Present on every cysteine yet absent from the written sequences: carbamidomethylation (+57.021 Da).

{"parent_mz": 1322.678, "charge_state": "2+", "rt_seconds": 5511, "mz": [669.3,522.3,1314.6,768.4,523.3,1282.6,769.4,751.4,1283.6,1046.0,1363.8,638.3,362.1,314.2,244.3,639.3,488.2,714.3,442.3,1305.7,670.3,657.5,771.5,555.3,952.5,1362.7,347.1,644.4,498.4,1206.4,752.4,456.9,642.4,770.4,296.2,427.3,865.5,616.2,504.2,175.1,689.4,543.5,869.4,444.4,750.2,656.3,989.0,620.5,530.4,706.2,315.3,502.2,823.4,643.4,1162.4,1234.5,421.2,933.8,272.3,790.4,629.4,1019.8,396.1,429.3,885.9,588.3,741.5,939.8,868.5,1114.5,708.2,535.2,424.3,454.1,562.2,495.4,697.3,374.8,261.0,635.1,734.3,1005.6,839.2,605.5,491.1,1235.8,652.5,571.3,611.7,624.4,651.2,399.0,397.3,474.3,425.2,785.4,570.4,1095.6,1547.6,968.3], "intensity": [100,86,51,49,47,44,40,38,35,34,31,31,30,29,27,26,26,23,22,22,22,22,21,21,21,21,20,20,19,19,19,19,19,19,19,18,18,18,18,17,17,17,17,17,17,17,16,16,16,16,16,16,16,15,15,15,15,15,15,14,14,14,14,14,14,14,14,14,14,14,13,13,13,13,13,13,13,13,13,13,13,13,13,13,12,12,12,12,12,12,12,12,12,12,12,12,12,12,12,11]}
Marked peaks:
b3-H2O 296.2
b3 314.2
y3 362.1
b4 427.3
y4-H2O 504.2
y4 522.3
b5 555.3
b6-H2O 638.3
y5-H2O 651.2
b6 656.3
y5 669.3
y5 iso1 670.3
a7 741.5
y6 768.4
b8-NH3 865.5
b9-NH3 952.5
y18++ 1046.0
y9 1114.5
y11 1282.6
y11 iso1 1283.6
precursor-NH3++ 1314.6
b12 1362.7
y13 1547.6
Interpretation: ISLLQTLLSQHQPASCVVFCNTK
Probability: 99%
PTMs: only the fixed ones
Calculated mass: 2643.3513 Da
Order not shown by the fragments: I1-L3, L7-Q10, H11-Q12, P13-A14, S15-V17, N21-K23

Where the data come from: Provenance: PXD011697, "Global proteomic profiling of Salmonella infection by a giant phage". Sample origin: Salmonella phage SPN3US. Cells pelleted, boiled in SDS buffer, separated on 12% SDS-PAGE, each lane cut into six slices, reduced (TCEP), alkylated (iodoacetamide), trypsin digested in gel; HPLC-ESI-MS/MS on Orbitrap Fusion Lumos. The sample: material: cells; medium: M9CA medium with glucose. Enzyme used for proteolysis: trypsin. MS instrument: Orbitrap Fusion Lumos. Fragment masses are of low resolution, good to about 0.5 m/z.